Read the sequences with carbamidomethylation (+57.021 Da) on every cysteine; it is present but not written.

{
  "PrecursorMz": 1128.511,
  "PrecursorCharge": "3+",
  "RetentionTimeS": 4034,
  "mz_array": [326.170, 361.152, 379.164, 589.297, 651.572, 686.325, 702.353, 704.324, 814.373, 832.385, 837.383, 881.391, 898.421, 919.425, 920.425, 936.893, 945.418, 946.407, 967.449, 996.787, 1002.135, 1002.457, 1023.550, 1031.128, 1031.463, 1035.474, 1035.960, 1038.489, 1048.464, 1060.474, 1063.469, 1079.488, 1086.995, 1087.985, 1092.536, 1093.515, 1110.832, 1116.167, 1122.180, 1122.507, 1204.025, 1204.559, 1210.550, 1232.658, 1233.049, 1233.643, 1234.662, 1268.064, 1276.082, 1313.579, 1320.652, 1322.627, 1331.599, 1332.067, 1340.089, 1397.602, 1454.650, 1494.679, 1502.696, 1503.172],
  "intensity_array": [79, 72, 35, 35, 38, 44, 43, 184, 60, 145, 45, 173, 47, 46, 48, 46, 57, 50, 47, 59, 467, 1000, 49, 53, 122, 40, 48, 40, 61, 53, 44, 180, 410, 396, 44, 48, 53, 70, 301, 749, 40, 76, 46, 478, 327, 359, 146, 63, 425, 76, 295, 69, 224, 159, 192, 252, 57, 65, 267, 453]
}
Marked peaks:
- 837.383: y7
- 1079.488: y9 +NQ
- 1313.579: y11 +SF
- 881.391: y15 2+
- 945.418: y16 2+ +Q
- 1086.995: y19 2+ +PSV
- 1204.025: y21 2+ +FS
- 1276.082: y23 2+ +SG
- 1340.089: y24 2+ +Q
- 1397.602: y25 2+ +D
- 1502.696: y27 2+ +PL
- 1031.128: y28 3+ +S
- 379.164: b4
- 589.297: b6 +PL
- 704.324: b7 +D
- 832.385: b8 +Q
- 919.425: b9 +S
- 1210.550: b12 +GFS
- 1035.474: b20 2+
- 936.893: y16-NH3 2+
- 1331.599: y24-NH3 2+
- 361.152: b4-H2O
- 686.325: b7-H2O
- 814.373: b8-H2O
- 1503.172: b29-NH3 2+
- 1122.180: prec-H2O 3+
- 1122.507: prec-NH3 3+
- 326.170: int PLD
- 920.425: b9 isotope
- 1031.463: y28 3+ isotope
Proposed peptides:
1) FGSSPLDQSGFSPSVQSHSHSFNQSSSSQWR as its M+1 isotope | 90%
Modifications: none; Molecular formula: C145H208N44O51; Theoretical neutral mass: 3381.5035 Da; Cleavages seen: 13 of 30; Protein: RNA-binding protein 7 (RBM7, Q9Y580); Taxon: Homo sapiens; Precursor neutral mass: 3382.511 Da (M+1 peak)

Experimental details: The sample was sourced from Homo sapiens. Sample details: strain: U2OS; treatment: untreated; time: 0 h; extract: His10-SUMO-2 conjugate purification (denaturing). Digest: trypsin. How were the ions fragmented? By HCD.